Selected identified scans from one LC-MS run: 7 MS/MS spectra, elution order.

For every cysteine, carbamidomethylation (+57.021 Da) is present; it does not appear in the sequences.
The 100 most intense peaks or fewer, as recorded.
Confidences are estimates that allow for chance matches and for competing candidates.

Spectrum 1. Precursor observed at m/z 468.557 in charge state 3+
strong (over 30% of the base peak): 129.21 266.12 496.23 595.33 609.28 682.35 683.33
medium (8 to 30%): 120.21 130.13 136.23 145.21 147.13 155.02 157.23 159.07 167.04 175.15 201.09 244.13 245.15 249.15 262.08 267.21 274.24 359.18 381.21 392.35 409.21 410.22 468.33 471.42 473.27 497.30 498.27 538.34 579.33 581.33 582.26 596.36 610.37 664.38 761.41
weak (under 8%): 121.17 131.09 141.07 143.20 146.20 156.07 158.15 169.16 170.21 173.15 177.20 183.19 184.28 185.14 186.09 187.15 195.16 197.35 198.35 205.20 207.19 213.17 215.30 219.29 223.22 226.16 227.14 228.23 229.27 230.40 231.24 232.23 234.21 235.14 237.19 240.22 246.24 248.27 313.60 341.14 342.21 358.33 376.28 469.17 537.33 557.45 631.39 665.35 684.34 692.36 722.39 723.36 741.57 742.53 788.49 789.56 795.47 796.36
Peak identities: 175.15 [y1 +R] | 262.08 [y2 +S] | 409.21 [y3 +F] | 538.34 [y4 +E] | 595.33 [y5 +G] | 682.35 [y6 +S] | 795.47 [y7 +I] | 266.12 [b2 +HQ] | 381.21 [b3 +D] | 496.23 [b4 +D] | 609.28 [b5 +I] | 722.39 [b6 +I] | 244.13 [y2-H2O] | 245.15 [y2-NH3] | 664.38 [y6-H2O] | 581.33 [a5] | 120.21 [immonium F] | 410.22 [y3 iso1] | 497.30 [b4 iso1] | 596.36 [y5 iso1] | 610.37 [b5 iso1] | 683.33 [y6 iso1]
Best candidate: HQDDIISGEFSR
Certainty: confident
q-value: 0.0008 | Precursor neutral mass: 1402.649 Da | Residues whose order the peaks leave open: H1-Q2

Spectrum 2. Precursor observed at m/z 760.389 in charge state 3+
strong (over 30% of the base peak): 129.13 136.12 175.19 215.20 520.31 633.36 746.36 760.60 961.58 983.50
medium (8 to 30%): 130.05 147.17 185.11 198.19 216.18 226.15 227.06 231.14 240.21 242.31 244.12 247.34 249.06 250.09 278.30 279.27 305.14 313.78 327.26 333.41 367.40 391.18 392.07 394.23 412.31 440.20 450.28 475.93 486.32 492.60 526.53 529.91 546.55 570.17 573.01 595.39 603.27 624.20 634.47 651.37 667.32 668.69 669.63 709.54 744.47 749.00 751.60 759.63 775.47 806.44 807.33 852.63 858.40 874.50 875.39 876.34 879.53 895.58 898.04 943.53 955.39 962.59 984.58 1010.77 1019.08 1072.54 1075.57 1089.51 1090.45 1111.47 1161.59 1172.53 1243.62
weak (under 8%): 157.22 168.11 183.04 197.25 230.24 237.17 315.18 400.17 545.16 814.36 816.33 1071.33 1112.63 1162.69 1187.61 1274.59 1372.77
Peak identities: 175.19 [y1 +R] | 391.18 [y3 +SE] | 520.31 [y4 +E] | 633.36 [y5 +L] | 746.36 [y6 +L] | 874.50 [y7 +Q] | 961.58 [y8 +S] | 1089.51 [y9 +Q] | 1274.59 [y11 +NA] | 1019.08 [y17 2+] | 1075.57 [y18 2+ +I] | 486.32 [b4] | 157.22 [y1-H2O] | 943.53 [y8-H2O] | 1072.54 [y9-NH3] | 1372.77 [y12-NH3] | 744.47 [b6-H2O] | 215.20 [a2] | 136.12 [immonium Y] | 392.07 [y3 iso1] | 875.39 [y7 iso1] | 962.59 [y8 iso1] | 1090.45 [y9 iso1]
Best candidate: EIKDYIKDNAQSQLLESER
Certainty: confident
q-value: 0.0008 | Precursor neutral mass: 2278.145 Da | Residues whose order the peaks leave open: K3-D4, Y5-D8, N9-A10, S17-E18

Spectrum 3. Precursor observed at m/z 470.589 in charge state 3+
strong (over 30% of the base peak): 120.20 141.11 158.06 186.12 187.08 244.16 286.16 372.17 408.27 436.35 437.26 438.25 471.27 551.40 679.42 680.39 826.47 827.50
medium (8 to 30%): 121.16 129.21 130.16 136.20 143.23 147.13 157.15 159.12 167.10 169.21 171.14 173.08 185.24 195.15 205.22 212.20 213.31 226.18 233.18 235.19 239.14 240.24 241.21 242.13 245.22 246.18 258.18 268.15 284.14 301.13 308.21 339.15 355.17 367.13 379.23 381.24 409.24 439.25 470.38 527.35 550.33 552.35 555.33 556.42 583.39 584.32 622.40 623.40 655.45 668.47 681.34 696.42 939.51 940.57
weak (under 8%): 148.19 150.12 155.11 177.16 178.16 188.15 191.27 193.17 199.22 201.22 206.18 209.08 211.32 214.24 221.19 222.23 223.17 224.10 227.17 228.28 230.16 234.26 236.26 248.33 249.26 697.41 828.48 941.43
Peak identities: 147.13 [y1 +K] | 244.16 [y2 +P] | 381.24 [y3 +H] | 191.27 [y3 2+] | 438.25 [y4 +G] | 551.40 [y5 +I] | 622.40 [y6 +A] | 679.42 [y7 +G] | 826.47 [y8 +F] | 939.51 [y9 +L] | 555.33 [y11 2+ +AV] | 186.12 [b2 +NA] | 301.13 [b3 +D] | 372.17 [b4 +A] | 226.18 [y2-H2O] | 284.14 [b3-NH3] | 355.17 [b4-NH3] | 158.06 [a2] | 120.20 [immonium F] | 439.25 [y4 iso1] | 552.35 [y5 iso1] | 623.40 [y6 iso1] | 680.39 [y7 iso1] | 827.50 [y8 iso1] | 940.57 [y9 iso1]
Best candidate: NADAVLFGAIGHPK
Certainty: confident
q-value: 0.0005 | Precursor neutral mass: 1408.745 Da | Residues whose order the peaks leave open: N1-A2

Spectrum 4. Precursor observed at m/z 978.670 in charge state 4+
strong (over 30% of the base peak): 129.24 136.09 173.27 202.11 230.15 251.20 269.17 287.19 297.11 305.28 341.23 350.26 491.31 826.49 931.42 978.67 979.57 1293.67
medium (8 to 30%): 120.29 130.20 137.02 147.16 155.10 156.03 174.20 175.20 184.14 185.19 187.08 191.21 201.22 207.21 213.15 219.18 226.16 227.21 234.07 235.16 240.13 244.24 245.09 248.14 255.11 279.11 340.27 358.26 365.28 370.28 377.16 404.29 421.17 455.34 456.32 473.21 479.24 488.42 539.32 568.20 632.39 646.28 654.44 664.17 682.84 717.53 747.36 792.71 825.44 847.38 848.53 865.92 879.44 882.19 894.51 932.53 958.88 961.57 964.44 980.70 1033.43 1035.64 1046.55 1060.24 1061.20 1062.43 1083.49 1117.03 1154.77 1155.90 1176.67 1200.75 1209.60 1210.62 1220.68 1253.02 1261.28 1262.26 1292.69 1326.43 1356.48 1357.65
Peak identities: 147.16 [y1 +K] | 248.14 [y2 +T] | 305.28 [y3 +G] | 404.29 [y4 +V] | 491.31 [y5 +S] | 654.44 [y6 +Y] | 931.42 [y8 +NY] | 1046.55 [y9 +D] | 1209.60 [y10 +Y] | 1356.48 [y11 +M(ox)] | 202.11 [b3 +GGS] | 251.20 [b6 2+ +IAD] | 230.15 [y2-H2O] | 184.14 [b3-H2O] | 646.28 [b7-H2O] | 358.26 [a5] | 287.19 [y3-H2O or a4] | 1083.49 [a11 or y27 3+] | 136.09 [immonium Y] | 932.53 [y8 iso1] | 1210.62 [y10 iso1]
Best candidate: GGSIADYAFNDSDPEKM(ox)TAYDKYM(ox)YDNYYSVGTK
Certainty: probable
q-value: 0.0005 | Precursor neutral mass: 3910.651 Da | Residues whose order the peaks leave open: G1-S3, I4-D6, Y7-Y23, N27-Y28

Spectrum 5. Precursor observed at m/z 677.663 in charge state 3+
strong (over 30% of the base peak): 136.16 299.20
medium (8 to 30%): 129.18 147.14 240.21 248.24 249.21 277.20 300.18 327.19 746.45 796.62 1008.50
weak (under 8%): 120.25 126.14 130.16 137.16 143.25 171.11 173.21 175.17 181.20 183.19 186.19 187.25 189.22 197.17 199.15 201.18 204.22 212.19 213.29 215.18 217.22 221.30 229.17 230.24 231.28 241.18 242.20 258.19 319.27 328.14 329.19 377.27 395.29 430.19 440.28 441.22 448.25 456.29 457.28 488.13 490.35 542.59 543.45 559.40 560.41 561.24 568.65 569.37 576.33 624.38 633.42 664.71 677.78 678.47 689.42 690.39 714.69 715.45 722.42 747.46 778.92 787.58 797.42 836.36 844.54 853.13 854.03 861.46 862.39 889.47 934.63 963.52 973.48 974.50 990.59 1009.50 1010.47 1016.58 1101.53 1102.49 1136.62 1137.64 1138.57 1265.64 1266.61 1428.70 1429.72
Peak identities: 147.14 [y1 +K] | 248.24 [y2 +T] | 319.27 [y3 +A] | 448.25 [y4 +E] | 576.33 [y5 +Q] | 689.42 [y6 +L] | 746.45 [y7 +G] | 861.46 [y8 +D] | 1008.50 [y9 +F] | 1136.62 [y10 +K] | 1265.64 [y11 +E] | 633.42 [y11 2+] | 1428.70 [y12 +Y] | 796.62 [y13 2+ +Y] | 853.13 [y14 2+ +I] | 327.19 [b2 +YY] | 440.28 [b3 +I] | 129.18 [y1-H2O] | 230.24 [y2-H2O] | 299.20 [a2] | 120.25 [immonium F] | 136.16 [immonium Y] | 747.46 [y7 iso1] | 862.39 [y8 iso1] | 1009.50 [y9 iso1] | 1137.64 [y10 iso1] | 1266.61 [y11 iso1] | 1429.72 [y12 iso1]
Best candidate: YYIYYEKFDGLQEATK
Certainty: confident
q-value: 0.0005 | Precursor neutral mass: 2029.967 Da | Residues whose order the peaks leave open: none

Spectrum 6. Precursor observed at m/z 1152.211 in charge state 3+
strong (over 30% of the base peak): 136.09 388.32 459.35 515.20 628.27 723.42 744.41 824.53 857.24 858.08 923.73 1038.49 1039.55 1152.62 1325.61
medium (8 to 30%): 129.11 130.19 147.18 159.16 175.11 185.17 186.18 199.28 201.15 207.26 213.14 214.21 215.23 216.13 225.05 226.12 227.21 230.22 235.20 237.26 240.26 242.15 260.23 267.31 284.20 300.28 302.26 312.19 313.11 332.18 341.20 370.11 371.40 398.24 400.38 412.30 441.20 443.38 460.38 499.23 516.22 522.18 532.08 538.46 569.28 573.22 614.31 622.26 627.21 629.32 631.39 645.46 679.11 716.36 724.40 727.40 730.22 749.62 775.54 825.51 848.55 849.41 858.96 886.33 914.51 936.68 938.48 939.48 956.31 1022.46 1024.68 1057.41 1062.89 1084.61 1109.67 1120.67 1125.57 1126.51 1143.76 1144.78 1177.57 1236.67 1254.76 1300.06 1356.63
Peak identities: 147.18 [y1 +K] | 260.23 [y2 +L] | 388.32 [y3 +Q] | 459.35 [y4 +A] | 230.22 [y4 2+] | 723.42 [y6 +TY] | 824.53 [y7 +T] | 923.73 [y8 +V] | 1024.68 [y9 +T] | 1125.57 [y10 +T] | 1254.76 [y11 +E] | 1325.61 [y12 +A] | 744.41 [b7] | 1084.61 [b10 +PGW] | 129.11 [y1-H2O] | 1236.67 [y11-H2O] | 499.23 [b5-NH3] | 727.40 [b7-NH3] | 716.36 [a7] | 628.27 [b6-NH3 or y11 2+] | 136.09 [immonium Y] | 159.16 [immonium W] | 825.51 [y7 iso1] | 1126.51 [y10 iso1]
Best candidate: IGNCAEVPGWASQNGGTTGGGSAAETTVTTYAQLK
Certainty: probable
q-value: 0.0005 | Precursor neutral mass: 3453.611 Da | Residues whose order the peaks leave open: I1-V7, P8-W10, A11-A23, T30-Y31

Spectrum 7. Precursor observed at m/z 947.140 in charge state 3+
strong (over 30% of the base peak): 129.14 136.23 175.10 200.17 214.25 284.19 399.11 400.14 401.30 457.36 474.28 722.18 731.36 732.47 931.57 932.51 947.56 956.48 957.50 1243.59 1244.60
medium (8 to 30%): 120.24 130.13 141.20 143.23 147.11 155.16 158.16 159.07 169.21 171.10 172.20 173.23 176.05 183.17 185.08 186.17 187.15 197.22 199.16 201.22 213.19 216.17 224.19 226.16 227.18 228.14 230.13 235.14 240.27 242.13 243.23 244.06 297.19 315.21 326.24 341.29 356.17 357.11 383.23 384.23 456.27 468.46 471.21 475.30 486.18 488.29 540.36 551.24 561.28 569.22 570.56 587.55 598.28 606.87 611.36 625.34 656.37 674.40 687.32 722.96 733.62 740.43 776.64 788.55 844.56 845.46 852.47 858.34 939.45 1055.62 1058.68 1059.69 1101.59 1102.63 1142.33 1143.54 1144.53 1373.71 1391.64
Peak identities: 175.10 [y1 +R] | 474.28 [y4 +PTT] | 674.40 [y6 +SL] | 731.36 [y7 +G] | 844.56 [y8 +I] | 931.57 [y9 +S] | 1101.59 [y11 +GL] | 1373.71 [y14 +GSQ] | 687.32 [y14 2+] | 228.14 [b2 +NL] | 852.47 [b8] | 939.45 [b9 +S] | 456.27 [y4-H2O] | 656.37 [y6-H2O] | 200.17 [a2] | 297.19 [a3] | 598.28 [a6] | 475.30 [y4 iso1] | 732.47 [y7 iso1] | 932.51 [y9 iso1] | 1102.63 [y11 iso1]
Best candidate: NLPDADPESGLGSNVGSQGLSIGSLPTTR
Certainty: probable
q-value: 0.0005 | Precursor neutral mass: 2838.398 Da | Residues whose order the peaks leave open: N1-L2, P3-E8, G10-V15, G16-Q18, G19-L20, S24-L25, P26-T28

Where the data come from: Organism(s): Flavobacterium sp. 316. Cultures in Minimal A medium (glucose) with 1.4 mM or 50 µM KH2PO4, harvested mid-exponential (~18 h); tryptic peptides, nanoLC reversed phase C18 (PepMap), Orbitrap Fusion, HCD with ion trap MS2, label-free quantification (MaxQuant). Sample conditions: strain: DSM2064 (UW101); treatment: phosphate replete; dose: 1.4 mM KH2PO4; medium: Minimal A medium with glucose. For digestion, trypsin was used. Source instrument: Orbitrap Fusion ETD. Fragment tolerance: 0.5 m/z.